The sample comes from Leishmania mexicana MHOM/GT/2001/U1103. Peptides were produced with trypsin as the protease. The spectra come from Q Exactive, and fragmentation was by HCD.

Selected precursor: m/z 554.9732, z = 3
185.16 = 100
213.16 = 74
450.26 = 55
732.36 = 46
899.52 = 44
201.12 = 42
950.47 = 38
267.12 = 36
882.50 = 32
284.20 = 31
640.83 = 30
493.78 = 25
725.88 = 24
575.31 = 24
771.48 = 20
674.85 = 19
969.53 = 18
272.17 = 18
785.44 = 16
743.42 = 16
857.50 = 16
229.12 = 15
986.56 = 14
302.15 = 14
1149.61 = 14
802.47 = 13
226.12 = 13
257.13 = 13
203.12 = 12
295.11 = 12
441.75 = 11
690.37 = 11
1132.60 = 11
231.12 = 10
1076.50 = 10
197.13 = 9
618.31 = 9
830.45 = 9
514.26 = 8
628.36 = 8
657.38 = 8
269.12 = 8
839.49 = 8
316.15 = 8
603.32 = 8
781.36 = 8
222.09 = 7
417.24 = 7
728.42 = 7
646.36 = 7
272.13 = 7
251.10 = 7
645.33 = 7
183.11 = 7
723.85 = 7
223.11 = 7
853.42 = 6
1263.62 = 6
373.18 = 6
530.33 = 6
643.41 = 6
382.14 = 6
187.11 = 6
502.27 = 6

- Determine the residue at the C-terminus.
  Arginine (R)

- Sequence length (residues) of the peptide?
  Residues: 15.

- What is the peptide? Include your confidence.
  LVAVMYSPGAFVRPR
Confidence: strong

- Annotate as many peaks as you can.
  a2 at 185.16, b2 at 213.16, y8^2 at 450.26, y8 at 899.52, int. MY-CO at 267.12, y8-NH3 at 882.50, b3 at 284.20, y11^2 at 640.83, y9^2 at 493.78, y13^2 at 725.88, y10^2 at 575.31, y9-NH3 at 969.53, y2 at 272.17, y7-NH3 at 785.44, y9 at 986.56, int. AVM at 302.15, y10 at 1149.61, y7 at 802.47, int. PGA at 226.12, int. VM-CO at 203.12, int. MY at 295.11, y8-NH3^2 at 441.75, y12^2 at 690.37, y10-NH3 at 1132.60, int. VM at 231.12, int. PGAFVR at 628.36, y5-NH3 at 657.38, y6-NH3 at 728.42, int. YS at 251.10, int. YS-CO at 223.11, y11-NH3 at 1263.62, int. PGAF at 373.18, int. MYS at 382.14
Probably co-isolated: SLDIERPSYTNVNR (3+, m/z 555.28): b2 at 201.12, b3 at 316.15, y4 at 502.27, y5 at 603.32, y7 at 853.42, y8 at 950.47